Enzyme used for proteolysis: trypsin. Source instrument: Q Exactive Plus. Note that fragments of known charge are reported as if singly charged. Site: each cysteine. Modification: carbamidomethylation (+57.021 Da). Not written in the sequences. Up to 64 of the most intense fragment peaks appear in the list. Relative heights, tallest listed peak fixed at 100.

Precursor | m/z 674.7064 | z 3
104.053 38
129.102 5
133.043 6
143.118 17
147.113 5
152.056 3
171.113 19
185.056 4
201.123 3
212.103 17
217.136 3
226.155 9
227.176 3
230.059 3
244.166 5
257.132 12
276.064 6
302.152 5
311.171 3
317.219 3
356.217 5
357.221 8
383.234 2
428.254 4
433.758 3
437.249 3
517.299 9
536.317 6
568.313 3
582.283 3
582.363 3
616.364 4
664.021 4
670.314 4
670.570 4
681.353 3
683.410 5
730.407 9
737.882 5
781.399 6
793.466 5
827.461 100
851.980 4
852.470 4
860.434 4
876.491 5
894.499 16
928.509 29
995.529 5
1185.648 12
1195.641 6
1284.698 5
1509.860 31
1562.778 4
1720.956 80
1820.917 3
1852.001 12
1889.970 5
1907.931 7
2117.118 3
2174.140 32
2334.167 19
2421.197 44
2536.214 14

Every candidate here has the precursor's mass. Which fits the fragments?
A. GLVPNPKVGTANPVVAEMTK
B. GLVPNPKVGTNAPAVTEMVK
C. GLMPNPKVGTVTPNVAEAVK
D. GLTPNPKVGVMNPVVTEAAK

Answer: C, GLMPNPKVGTVTPNVAEAVK. Per candidate, the matched b and y ions number 3 for A, 3 for B, 17 for C and 5 for D.

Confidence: confident, 99%
Labelled peaks: imm(M) 104.053, y1-H2O+ 129.102, a2+ 143.118, y1+ 147.113, b2+ 171.113, internal-TV 201.123, internal-PN 212.103, internal-PK 226.155, b3+ 302.152, internal-PNV 311.171, y3+ 317.219, y4-H2O+ 428.254, internal-PNPK 437.249, y5+ 517.299, internal-PNPKV 536.317, internal-PNVAEA 582.283, internal-PKVGTV 582.363, y6+ 616.364, y7+ 730.407, y8+ 827.461, y17-H2O++ 851.980, y17-NH3++ 852.470, b9+ 894.499, y9+ 928.509, b10+ 995.529, y12+ 1185.648, b12+ 1195.641, y13+ 1284.698, y15+ 1509.860, y17+ 1720.956, y18+ 1852.001